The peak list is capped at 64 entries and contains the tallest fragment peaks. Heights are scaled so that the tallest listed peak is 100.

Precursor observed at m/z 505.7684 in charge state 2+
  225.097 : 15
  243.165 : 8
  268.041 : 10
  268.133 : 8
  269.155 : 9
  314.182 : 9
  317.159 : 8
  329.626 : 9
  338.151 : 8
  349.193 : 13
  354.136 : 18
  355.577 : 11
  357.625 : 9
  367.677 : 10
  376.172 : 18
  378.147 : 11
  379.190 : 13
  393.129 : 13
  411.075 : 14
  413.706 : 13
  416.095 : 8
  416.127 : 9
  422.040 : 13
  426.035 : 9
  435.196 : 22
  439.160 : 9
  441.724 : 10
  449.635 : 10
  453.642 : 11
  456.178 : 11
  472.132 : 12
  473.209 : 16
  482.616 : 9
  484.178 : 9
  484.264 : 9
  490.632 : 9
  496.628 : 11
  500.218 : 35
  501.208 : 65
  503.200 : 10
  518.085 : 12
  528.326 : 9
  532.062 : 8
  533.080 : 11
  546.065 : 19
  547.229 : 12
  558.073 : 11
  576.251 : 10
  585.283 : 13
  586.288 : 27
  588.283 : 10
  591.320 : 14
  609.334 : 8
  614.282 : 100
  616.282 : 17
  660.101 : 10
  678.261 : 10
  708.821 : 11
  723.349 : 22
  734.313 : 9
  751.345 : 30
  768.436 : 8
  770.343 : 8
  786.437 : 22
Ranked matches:
* QNE[Dehydrated]FLHLK 75%
Neutral mass: 1009.522 Da
Fragment annotation: 768.436 = y6; 354.136 = b3 +QNE[Dehydrated]; 501.208 = b4 +F; 614.282 = b5 +L; 751.345 = b6 +H; 376.172 = b6++; 243.165 = y2-NH3; 225.097 = b2-H2O; 484.178 = b4-NH3; 734.313 = b6-NH3; 473.209 = a4; 723.349 = a6

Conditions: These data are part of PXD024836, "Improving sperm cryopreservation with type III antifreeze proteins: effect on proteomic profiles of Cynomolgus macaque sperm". Recorded for this sample: organism: Macaca fascicularis; material: sperm. Proteolytic enzyme: trypsin. Note that the instrument was timsTOF Pro.